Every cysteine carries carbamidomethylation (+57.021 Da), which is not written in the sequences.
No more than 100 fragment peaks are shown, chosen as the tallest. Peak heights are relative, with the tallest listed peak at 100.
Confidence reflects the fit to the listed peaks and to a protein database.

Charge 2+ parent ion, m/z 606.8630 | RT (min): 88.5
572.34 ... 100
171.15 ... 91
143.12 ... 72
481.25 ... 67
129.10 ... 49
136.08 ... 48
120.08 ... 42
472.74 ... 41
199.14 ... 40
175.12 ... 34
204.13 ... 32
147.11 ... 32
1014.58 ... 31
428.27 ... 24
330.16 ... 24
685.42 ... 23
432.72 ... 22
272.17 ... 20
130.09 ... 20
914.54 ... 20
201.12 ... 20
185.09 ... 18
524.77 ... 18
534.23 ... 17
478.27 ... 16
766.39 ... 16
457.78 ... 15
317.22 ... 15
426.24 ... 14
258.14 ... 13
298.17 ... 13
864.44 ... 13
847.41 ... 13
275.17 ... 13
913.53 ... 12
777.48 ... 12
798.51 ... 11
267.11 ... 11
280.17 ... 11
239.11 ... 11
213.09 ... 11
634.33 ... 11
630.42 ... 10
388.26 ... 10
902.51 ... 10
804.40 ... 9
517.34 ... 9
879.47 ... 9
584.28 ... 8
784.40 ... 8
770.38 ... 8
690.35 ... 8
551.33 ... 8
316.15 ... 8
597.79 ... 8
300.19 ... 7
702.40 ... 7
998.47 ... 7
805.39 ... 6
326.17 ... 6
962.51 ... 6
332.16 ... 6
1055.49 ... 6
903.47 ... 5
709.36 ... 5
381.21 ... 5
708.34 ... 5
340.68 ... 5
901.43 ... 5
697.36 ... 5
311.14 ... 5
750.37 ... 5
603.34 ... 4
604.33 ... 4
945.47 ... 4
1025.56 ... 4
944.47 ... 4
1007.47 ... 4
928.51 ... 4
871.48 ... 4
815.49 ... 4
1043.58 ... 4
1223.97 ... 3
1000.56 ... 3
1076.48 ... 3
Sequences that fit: {"VVTDLLPSLQK": "very strong, 99%"}
Matched intensity: 38% | Cleavages seen: 8 of 10 | Residues whose order the peaks leave open: P7-S8
Annotated peaks:
m/z 129.10: y1-H2O
m/z 130.09: y1-NH3
m/z 147.11: y1
m/z 171.15: a2
m/z 199.14: b2
m/z 258.14: y2-NH3
m/z 275.17: y2
m/z 280.17: int LPS-H2O
m/z 298.17: int LPS
m/z 300.19: b3
m/z 316.15: int VTD
m/z 330.16: int TDL
m/z 388.26: y3
m/z 426.24: int PSLQ
m/z 572.34: y5
m/z 685.42: y6
m/z 798.51: y7
m/z 913.53: y8
m/z 1014.58: y9

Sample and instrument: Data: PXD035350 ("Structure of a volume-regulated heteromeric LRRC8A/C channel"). Organisms in this study: Homo sapiens and Mus musculus. Protease for the digest: trypsin. Instrument for these spectra: Orbitrap Exploris 480.